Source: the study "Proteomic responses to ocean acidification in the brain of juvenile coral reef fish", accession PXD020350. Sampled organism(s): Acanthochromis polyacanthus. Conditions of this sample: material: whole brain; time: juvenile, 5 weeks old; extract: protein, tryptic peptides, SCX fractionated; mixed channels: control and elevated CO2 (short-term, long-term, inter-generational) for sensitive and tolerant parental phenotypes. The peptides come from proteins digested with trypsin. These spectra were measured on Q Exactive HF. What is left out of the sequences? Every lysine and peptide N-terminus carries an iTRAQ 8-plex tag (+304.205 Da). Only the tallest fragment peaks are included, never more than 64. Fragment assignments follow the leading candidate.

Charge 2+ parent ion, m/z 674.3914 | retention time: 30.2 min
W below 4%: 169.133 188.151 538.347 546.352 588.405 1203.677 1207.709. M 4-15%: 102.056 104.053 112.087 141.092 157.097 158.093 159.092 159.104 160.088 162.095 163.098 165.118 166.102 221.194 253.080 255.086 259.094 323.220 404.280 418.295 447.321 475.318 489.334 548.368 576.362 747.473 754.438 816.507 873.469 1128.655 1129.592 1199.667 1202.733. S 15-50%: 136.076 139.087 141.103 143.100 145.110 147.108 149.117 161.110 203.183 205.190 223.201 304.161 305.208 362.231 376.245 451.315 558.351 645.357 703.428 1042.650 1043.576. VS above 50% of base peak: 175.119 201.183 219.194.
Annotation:
E immonium: 102.056
R-NH3 immonium: 112.087
y1-NH3: 158.093
y1: 175.119
y2: 304.161
b1: 362.231
a2: 447.321
b2: 475.318
b3: 588.405
y5: 645.357
b4: 703.428
b5: 816.507
y7: 873.469
Matches:
1. GIIDLVEER	99%
Modifications: only the fixed ones; Chemical formula: C52[13C]7H102N15[15N]O19; Matched intensity: 24%; Organism: Acanthochromis polyacanthus